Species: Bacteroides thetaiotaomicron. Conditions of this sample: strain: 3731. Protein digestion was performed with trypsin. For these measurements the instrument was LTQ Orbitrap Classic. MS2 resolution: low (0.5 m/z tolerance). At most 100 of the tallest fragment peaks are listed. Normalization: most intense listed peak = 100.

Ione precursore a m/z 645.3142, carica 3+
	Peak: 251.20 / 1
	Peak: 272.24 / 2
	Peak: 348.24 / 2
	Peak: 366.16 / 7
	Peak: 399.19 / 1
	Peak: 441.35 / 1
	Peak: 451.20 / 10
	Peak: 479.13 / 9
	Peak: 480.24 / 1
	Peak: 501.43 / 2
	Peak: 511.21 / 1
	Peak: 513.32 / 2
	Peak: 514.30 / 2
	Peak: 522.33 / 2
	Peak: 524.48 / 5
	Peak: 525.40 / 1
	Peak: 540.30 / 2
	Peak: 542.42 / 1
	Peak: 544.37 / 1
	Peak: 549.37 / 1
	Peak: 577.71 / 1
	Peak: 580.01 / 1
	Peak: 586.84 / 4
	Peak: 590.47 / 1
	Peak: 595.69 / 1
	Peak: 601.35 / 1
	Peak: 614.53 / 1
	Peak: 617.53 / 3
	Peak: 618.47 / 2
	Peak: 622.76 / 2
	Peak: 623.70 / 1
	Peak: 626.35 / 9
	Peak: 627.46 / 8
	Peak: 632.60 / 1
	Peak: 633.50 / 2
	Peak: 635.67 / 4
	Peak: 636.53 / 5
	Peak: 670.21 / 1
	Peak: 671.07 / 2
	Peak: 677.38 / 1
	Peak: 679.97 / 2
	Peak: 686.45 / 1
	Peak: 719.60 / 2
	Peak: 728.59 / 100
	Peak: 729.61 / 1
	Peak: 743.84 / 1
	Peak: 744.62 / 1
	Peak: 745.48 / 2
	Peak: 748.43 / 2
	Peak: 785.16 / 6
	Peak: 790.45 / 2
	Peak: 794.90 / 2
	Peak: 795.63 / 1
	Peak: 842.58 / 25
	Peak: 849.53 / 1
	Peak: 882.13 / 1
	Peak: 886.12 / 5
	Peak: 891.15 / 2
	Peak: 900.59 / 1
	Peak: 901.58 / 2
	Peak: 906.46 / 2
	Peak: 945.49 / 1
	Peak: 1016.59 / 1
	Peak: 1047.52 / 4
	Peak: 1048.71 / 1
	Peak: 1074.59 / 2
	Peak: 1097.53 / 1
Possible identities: {"YSDIPNFPVSTVEGHSGK": 0.99}
Modifications: none
Matched intensity: 58%
Cleavages seen: 4 of 17
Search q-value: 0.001
Observed mass: 1932.921 Da
Order not fixed by the main ion series: Y1-S2, N6-K18
Peak annotations: 728.59 y(14)^2; 842.58 y(16)^2; 451.20 y(9)^2 or a(4); 479.13 b(4); 366.16 b(3); 785.16 y(15)^2; 679.97 y(13)^2; 719.60 y(14)-18^2; 480.24 b(4) iso1